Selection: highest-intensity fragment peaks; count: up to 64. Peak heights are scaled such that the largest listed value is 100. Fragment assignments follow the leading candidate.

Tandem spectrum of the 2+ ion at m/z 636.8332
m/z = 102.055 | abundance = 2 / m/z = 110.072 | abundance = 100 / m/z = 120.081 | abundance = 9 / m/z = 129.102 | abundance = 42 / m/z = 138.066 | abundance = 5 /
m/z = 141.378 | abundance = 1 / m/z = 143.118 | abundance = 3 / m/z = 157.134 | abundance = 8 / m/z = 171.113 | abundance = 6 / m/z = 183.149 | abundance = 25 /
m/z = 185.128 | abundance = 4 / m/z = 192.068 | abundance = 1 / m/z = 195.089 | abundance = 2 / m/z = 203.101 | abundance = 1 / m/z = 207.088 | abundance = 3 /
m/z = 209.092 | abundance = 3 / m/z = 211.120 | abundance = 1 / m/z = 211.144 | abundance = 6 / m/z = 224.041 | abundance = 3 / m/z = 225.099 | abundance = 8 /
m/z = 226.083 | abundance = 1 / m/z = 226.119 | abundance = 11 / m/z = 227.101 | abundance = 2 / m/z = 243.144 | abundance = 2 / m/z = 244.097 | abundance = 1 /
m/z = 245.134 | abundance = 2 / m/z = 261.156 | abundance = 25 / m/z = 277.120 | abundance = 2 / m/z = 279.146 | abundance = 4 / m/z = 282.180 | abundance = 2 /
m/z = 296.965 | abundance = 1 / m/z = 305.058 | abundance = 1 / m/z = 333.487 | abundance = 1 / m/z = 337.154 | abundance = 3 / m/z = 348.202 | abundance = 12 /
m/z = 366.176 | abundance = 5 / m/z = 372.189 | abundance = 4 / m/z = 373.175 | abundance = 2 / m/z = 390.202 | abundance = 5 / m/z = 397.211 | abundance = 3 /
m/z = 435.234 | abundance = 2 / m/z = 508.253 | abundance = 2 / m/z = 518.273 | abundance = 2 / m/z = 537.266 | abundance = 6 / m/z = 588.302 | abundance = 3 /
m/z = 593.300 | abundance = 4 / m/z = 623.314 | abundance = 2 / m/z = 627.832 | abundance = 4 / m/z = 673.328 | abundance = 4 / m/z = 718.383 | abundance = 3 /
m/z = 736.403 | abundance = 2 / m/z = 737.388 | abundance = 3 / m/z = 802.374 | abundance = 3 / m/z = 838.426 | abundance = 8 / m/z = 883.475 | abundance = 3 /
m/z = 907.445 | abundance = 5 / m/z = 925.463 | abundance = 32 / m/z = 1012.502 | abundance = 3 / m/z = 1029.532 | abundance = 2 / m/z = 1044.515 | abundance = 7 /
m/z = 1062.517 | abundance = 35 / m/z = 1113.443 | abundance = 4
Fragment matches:
- imm(H), 110.07
- y1-H2O+, 129.10
- y9+, 1062.52
- y8+, 925.46
- y2+, 261.16
- a2+, 183.15
- b3+, 348.20
- imm(F), 120.08
- y7+, 838.43
- internal HS, 225.10
- y9-H2O+, 1044.52
- b2+, 211.14
- y4+, 537.27
- y3+, 390.20
- y8-H2O+, 907.45
- y3-H2O+, 372.19
- p-H2O++, 627.83
- b7-H2O+, 718.38
- b9+, 1012.50
- b8+, 883.48
- internal HS-H2O, 207.09
- y6+, 737.39
- y10++, 588.30
- b5-H2O+, 518.27
- b4+, 435.23
- y2-H2O+, 243.14
- imm(E), 102.06
- b7+, 736.40
- b6+, 623.31
- y3-NH3+, 373.18
- internal FE, 277.12
Call: PLHSTSLFENK (0.99)
Calculated monoisotopic mass: 1271.6510 Da
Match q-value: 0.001
Source protein: Ferredoxin--NADP reductase 2 (yumC, O05268)
Cleavage: one end was not made by the enzyme
Order not shown by the fragments: N10-K11

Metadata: Sample source (organism): Bacillus subtilis subsp. subtilis str. 168. Experimental condition: strain: 168. The proteins had been digested by trypsin. Recorded on Q Exactive.